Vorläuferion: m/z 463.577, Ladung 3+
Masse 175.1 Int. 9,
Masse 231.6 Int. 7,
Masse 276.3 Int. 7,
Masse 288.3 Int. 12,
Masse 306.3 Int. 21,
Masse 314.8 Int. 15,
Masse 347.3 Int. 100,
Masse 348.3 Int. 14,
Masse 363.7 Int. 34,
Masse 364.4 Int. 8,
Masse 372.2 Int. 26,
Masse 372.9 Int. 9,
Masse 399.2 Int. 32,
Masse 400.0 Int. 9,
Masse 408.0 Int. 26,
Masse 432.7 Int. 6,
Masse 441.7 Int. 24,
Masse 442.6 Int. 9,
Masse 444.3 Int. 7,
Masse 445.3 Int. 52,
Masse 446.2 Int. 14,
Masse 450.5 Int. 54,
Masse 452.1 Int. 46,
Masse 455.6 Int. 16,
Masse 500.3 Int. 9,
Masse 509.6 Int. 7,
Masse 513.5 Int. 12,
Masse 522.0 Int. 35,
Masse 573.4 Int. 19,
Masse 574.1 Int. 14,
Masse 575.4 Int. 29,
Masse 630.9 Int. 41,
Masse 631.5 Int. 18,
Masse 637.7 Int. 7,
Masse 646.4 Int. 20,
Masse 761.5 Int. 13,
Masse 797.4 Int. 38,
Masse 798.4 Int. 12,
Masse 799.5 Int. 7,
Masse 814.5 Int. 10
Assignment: KDRIDDALN(+0.98)ATR (very high)
Modified residues: deamidation on N9 | Molecular formula: C56H97N19O22 | Calculated mass: 1387.7056 Da | Bonds covered: 9 of 11 | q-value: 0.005 | Precursor neutral mass: 1387.709 Da | Residues the ladder does not order: R3-D5
Fragment ions:
m/z 175.1: y1
m/z 231.6: y4^2
m/z 276.3: y2
m/z 288.3: y5^2
m/z 314.8: b5^2 or y6-H2O^2
m/z 347.3: y3
m/z 408.0: b7^2
m/z 444.3: y4-H2O
m/z 445.3: y4-NH3
m/z 446.2: y4-NH3 iso1
m/z 522.0: b9^2
m/z 573.4: y10^2
m/z 575.4: y5
m/z 630.9: y11^2
m/z 646.4: y6
m/z 761.5: y7
m/z 814.5: b7

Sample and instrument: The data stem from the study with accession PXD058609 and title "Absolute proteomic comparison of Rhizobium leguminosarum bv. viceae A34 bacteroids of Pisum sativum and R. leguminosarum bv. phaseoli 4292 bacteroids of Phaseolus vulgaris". Conditions of this sample: material: root nodule bacteroids. The protease here was trypsin. Precursors were fragmented using CID; instrument: LTQ Orbitrap. Fragment m/z values are accurate only to about 0.5.